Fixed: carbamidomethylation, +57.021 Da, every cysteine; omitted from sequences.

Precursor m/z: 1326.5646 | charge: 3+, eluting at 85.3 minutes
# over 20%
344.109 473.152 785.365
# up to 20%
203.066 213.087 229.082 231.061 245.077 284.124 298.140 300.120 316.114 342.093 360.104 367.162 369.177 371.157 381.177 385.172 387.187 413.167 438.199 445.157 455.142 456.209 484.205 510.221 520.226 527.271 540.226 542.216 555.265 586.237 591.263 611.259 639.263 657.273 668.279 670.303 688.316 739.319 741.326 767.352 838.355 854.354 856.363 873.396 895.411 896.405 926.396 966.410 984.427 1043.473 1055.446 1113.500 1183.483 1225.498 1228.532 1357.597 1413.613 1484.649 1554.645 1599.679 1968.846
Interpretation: (ac)-ADDELAPDATAVDDAQPSDAPEAADAGGADAEQPPADEEK [0.90]
Modifications: acetylation on the N-terminus | Precursor error: -0.3 ppm | Backbone bonds with an ion: 15 of 39 | Protein match: Uncharacterized protein (g.16097, A0A1B6G5A7) | Protein positions: 2-41 | Measured neutral mass: 3976.672 Da | Residues whose order the peaks leave open: A1-D2, P7-A20, P21-A24, G27-A29, A31-Q33, D37-K40
Explained peaks: y7 (785.365); b4 (473.152); b3 (344.109); DDE internal (360.104); b5 (586.237); y6 (688.316); y7-H2O (767.352); b6 (657.273); y8-NH3 (896.405); DE internal (245.077); DD internal (231.061); APD internal (284.124); y6-H2O (670.303); b6-H2O (639.263); y20 2+ (984.427); PPAD internal (381.177); PDATA internal (456.209); y10 (1113.500); PEAAD internal (484.205); b2 (229.082); y14 (1413.613); PDAT internal (385.172); PPADE internal (510.221); y4 (520.226); y15 (1484.649); y11 (1228.532); PSDA internal (371.157); a4 (445.157); a3 (316.114); DDE-H2O internal (342.093); APE internal (298.140); b4-H2O (455.142); PSD internal (300.120); y8-H2O (895.411); y3-H2O (387.187); y16 (1599.679); PD internal (213.087); DAPE internal (413.167); APEA internal (369.177); y5 (591.263); SD internal (203.066)

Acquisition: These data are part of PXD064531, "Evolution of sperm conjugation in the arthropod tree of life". Experimental condition: organism: Cuerna striata; material: spermatostyles (pooled from several males); extract: SDS-PAGE gel slice, in-gel tryptic digest; fraction: gel slice 2. The digest was prepared with trypsin. Data acquired on Orbitrap Fusion Lumos.